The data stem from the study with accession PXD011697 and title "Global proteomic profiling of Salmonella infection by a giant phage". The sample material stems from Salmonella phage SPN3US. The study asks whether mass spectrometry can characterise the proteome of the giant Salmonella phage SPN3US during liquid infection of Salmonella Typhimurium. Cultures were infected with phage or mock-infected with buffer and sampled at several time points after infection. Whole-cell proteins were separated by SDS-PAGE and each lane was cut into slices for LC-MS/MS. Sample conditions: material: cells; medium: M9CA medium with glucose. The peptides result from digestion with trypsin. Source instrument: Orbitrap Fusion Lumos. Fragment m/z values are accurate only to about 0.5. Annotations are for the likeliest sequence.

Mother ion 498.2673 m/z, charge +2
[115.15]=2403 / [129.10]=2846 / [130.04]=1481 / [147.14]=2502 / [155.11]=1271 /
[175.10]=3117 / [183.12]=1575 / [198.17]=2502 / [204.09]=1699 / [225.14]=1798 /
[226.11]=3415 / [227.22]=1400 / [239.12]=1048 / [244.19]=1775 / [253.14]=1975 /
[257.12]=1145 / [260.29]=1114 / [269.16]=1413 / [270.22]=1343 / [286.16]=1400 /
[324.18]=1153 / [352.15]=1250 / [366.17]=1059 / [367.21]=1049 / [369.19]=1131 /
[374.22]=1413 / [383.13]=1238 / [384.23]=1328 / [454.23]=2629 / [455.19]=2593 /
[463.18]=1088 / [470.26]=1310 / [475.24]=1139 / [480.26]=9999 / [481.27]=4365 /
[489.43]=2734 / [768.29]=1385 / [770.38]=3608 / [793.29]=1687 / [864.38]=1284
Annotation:
- y1 +K, 147.14
- y2 +G, 204.09
- y4 +GI, 374.22
- y8, 770.38
- b2 +(+26.02)-AQ, 226.11
- b4 +AS, 384.23
- y1-H2O, 129.10
- b4-H2O, 366.17
- a2, 198.17
- a3, 269.16
- p-H2O^2, 489.43
First choice: (+26.02)-AQASTHGIGK
Reliability: 0.85
Runners-up: n/a
Modified residues: an acetaldehyde adduct on the N-terminus; Mass error: +0.5 ppm; Matched intensity: 30%; Backbone bonds with an ion: 5 of 9; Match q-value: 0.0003; Neutral mass: 994.520 Da; Order not shown by the fragments: A1-Q2, A3-S4, T5-H6, G7-I8